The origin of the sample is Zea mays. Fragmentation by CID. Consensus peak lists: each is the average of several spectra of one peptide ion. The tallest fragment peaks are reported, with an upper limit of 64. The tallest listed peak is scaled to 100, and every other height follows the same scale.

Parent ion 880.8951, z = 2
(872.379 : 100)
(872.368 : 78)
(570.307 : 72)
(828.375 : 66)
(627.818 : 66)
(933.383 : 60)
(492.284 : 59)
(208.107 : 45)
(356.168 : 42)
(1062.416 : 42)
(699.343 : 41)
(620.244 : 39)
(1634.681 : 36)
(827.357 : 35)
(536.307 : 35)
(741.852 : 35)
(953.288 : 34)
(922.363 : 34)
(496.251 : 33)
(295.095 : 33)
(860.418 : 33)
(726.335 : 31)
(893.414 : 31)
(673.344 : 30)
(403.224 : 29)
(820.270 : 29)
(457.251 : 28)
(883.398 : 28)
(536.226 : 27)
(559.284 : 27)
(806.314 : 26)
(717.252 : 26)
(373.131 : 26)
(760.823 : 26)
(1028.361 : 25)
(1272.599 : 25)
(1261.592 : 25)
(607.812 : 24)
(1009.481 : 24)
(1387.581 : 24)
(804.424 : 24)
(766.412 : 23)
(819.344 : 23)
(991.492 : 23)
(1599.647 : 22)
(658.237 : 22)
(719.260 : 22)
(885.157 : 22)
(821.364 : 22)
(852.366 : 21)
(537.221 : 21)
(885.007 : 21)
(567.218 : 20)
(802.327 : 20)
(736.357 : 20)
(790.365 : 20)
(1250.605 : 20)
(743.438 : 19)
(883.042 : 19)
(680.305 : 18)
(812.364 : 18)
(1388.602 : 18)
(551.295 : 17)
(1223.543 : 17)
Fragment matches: 536.23 [y4], 819.34 [y7 +PGE], 933.38 [y9 +GG], 1062.42 [y10 +E], 1387.58 [y13 +PVE], 570.31 [b5], 699.34 [b6 +E], 828.38 [b7 +E], 802.33 [y7-NH3], 356.17 [b3-H2O], 872.38 [prec-NH3²⁺], 373.13 [int(EEGG)], 1388.60 [y13 M+1]
Sequence: KNMPVEEGGPGEEMEK (prob. 90%)
Theoretical neutral mass: 1759.7757 Da
Explained intensity: 28%
Cleavages seen: 6 of 15
Order taken from the database: K1-M3, P4-V5, P10-E12, E13-K16